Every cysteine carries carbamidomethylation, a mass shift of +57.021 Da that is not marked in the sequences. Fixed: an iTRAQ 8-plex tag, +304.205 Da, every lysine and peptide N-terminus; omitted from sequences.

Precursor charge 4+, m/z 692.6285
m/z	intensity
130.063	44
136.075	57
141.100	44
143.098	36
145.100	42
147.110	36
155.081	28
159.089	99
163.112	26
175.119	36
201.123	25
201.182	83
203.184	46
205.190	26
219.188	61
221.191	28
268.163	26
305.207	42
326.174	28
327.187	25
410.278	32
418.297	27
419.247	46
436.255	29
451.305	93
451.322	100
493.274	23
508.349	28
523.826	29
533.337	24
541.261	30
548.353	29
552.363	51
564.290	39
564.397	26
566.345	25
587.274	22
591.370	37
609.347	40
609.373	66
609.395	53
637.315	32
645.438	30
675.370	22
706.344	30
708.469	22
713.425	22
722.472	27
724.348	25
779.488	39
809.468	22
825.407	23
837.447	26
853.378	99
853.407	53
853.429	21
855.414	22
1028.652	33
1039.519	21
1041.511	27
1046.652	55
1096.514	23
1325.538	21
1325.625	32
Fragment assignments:
mz,ion
451.322,y1 +K
552.363,y2 +T
609.395,y3 +G
722.472,y4 +L
779.488,y5 +G
1046.652,y8 +PGL
523.826,y8++
436.255,b1 +M
493.274,b2 +G
724.348,b5 +GSS
853.407,b6 +E
1096.514,b8 +WG
591.370,y3-H2O
1028.652,y8-H2O
706.344,b5-H2O
825.407,a6
159.089,imm(W)
Candidate peptides:
1. MGGSSEWGGDGLIGLPGLGLGTK | very strong
Precursor mass error: +0.5 ppm
Matched intensity: 30%
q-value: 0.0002
Neutral mass: 2766.485 Da
Residues the ladder does not order: G3-S5, W7-G8, G9-L15, P16-L18

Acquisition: Sample: Arachis hypogaea. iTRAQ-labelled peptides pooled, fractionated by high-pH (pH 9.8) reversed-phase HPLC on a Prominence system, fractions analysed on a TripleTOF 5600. Recorded for this sample: run type: fraction series; material: shell; extract: high-pH reversed-phase peptide fraction; itraq channels: mixed treatment conditions. The digesting enzyme was trypsin. The spectra were recorded on TripleTOF 5600.